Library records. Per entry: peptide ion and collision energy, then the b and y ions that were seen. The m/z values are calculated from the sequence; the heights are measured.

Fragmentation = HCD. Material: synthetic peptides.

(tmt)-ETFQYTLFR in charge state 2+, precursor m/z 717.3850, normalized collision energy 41
175.119 = 81 [y1]
322.187 = 13 [y2]
359.213 = 42 [b1]
435.271 = 9 [y3]
460.260 = 49 [b2]
536.319 = 11 [y4]
607.329 = 61 [b3]
699.382 = 11 [y5]
735.387 = 100 [b4]
827.441 = 9 [y6]
898.451 = 33 [b5]
974.509 = 10 [y7]
999.498 = 17 [b6]
1075.557 = 21 [y8]
1112.583 = 3 [b7]

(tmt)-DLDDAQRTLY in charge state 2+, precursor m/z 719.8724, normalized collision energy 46
182.081 = 4 [y1]
295.165 = 2 [y2]
345.197 = 33 [b1]
458.281 = 10 [b2]
522.270 = 3 [b7^2+]
552.314 = 4 [y4]
573.308 = 36 [b3]
688.335 = 100 [b4]
751.410 = 21 [y6]
759.372 = 23 [b5]
866.437 = 11 [y7]
887.431 = 10 [b6]
981.464 = 3 [y8]
1094.548 = 8 [y9]

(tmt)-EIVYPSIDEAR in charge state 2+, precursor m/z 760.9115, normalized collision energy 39
175.119 = 51 [y1]
246.156 = 73 [y2]
359.213 = 100 [b1]
375.199 = 80 [y3]
472.297 = 82 [b2]
490.226 = 7 [y4]
571.365 = 91 [b3]
603.310 = 3 [y5]
690.342 = 3 [y6]
734.429 = 65 [b4]
787.394 = 40 [y7]
831.481 = 2 [b5]
918.513 = 10 [b6]
950.458 = 22 [y8]
1031.597 = 2 [b7]
1049.526 = 21 [y9]
1146.624 = 8 [b8]
1162.610 = 22 [y10]
1275.667 = 3 [b9]

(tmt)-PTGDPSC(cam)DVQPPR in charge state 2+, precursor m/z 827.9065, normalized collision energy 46
175.119 = 38 [y1]
272.172 = 11 [y2]
369.224 = 56 [y3]
428.271 = 11 [b2]
485.292 = 12 [b3]
497.283 = 10 [y4]
596.352 = 56 [y5]
600.319 = 100 [b4]
697.372 = 2 [b5]
711.378 = 4 [y6]
784.404 = 7 [b6]
871.409 = 3 [y7]
944.435 = 2 [b7]
958.441 = 3 [y8]
1055.494 = 54 [y9]
1059.461 = 21 [b8]
1158.530 = 2 [b9]

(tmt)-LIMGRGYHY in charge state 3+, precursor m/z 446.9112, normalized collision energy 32
182.081 = 24 [y1]
319.140 = 7 [y2]
343.254 = 15 [b1]
400.754 = 10 [b5^2+]
429.265 = 27 [b6^2+]
456.338 = 19 [b2]
498.740 = 3 [y8^2+]
510.797 = 100 [b7^2+]
539.225 = 2 [y4]
579.326 = 58 [b8^2+]
587.379 = 4 [b3]
644.400 = 2 [b4]
752.347 = 3 [y6]
883.388 = 5 [y7]
996.472 = 3 [y8]
1020.586 = 4 [b7]

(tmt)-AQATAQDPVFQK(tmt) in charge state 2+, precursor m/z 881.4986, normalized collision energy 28
301.207 = 17 [b1]
376.276 = 21 [y1]
429.266 = 20 [b2]
500.303 = 17 [b3]
504.334 = 17 [y2]
601.351 = 16 [b4]
651.403 = 18 [y3]
672.388 = 11 [b5]
750.471 = 1 [y4]
800.446 = 12 [b6]
847.524 = 100 [y5]
915.473 = 91 [b7]
962.551 = 9 [y6]
1012.526 = 1 [b8]
1090.609 = 5 [y7]
1111.594 = 6 [b9]
1161.646 = 6 [y8]
1258.663 = 4 [b10]
1262.694 = 5 [y9]
1333.731 = 4 [y10]
1386.721 = 3 [b11]
1461.790 = 3 [y11]

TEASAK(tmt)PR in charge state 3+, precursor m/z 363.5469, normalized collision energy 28
175.119 = 16 [y1]
231.098 = 13 [b2]
272.172 = 9 [y2]
315.218 = 2 [y3^2+]
350.737 = 8 [y4^2+]
394.253 = 23 [y5^2+]
429.772 = 100 [y6^2+]
494.293 = 23 [y7^2+]